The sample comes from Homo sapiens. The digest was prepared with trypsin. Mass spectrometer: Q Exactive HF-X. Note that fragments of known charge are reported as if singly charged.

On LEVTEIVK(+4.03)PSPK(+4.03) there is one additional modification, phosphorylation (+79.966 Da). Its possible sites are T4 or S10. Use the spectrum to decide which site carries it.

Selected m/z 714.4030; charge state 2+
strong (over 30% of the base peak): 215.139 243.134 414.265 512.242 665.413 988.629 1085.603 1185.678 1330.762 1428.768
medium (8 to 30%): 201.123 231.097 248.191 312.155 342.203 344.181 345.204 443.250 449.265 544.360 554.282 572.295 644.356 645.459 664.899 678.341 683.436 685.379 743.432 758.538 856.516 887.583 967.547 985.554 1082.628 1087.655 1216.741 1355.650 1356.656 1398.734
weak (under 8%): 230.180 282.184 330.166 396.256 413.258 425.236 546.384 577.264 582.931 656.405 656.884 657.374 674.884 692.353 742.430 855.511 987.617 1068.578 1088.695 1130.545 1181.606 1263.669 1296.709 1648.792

The ion evidence from y4 at 512.242, y6 at 743.432 and y7 at 856.516 matches a modified S10 and not a modification on T4. The answer is S10, corresponding to LEVTEIVK(+4.03)PS(+79.97)PK(+4.03).

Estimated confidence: secure
Matched peaks:
243.134,b2
1185.678,y10
414.265,y4-H3PO4
988.629,y9-H3PO4
215.139,a2
512.242,y4
665.413,p-H3PO4++
248.191,y2
743.432,y6
856.516,y7
887.583,y8-H3PO4
342.203,b3
572.295,b5
985.554,y8
644.356,y5
201.123,int(VT)
443.250,b4
758.538,y7-H3PO4
645.459,y6-H3PO4
312.155,int(EVT-H2O)
554.282,b5-H2O
344.181,int(TEI)
967.547,y8-H2O
685.379,b6
231.097,int(TE)
1216.741,y11-H3PO4
425.236,b4-H2O
546.384,y5-H3PO4
330.166,int(EVT)
657.374,a6
230.180,y2-H2O
1296.709,y11-H2O